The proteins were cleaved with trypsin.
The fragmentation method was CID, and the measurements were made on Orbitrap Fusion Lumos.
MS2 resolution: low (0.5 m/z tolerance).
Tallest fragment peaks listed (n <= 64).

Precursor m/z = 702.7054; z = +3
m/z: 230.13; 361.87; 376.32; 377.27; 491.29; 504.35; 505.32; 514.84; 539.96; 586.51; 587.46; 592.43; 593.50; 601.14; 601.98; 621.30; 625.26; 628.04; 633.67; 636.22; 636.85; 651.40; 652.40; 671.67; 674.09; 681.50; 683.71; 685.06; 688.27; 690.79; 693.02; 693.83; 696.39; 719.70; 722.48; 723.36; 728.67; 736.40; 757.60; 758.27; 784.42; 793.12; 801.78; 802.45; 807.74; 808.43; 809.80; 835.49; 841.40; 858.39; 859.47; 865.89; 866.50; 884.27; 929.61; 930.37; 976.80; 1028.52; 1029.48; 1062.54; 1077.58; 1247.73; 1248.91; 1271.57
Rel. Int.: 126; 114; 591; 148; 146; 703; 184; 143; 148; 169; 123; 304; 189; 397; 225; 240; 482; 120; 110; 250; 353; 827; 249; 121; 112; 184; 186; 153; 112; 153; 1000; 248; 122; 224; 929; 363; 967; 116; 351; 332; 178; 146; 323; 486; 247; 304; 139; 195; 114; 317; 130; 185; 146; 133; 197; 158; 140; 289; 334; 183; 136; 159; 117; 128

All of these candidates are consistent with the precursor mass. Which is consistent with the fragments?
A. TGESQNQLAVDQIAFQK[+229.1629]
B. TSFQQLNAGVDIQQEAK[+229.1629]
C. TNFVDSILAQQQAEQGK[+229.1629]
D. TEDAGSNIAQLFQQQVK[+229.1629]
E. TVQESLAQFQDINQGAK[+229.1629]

A - TGESQNQLAVDQIAFQK[+229.1629].

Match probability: 0.99
Fragment ions: 361.87: y4++, 376.32: y1+, 377.27: y1+ M+1, 504.35: y2+, 505.32: y2+ M+1, 514.84: b10++, 539.96: y7++, 625.26: y9++, 636.22: b12++, 651.40: y3+, 652.40: y3+ M+1, 681.50: y10++, 693.02: b13++, 722.48: y4+, 723.36: y4+ M+1, 728.67: b14++, 793.12: b15-H2O++, 801.78: b15++, 835.49: y5+, 841.40: b8-NH3+, 858.39: b8+, 859.47: b8+ M+1, 865.89: b16++, 1028.52: b10+, 1271.57: b12+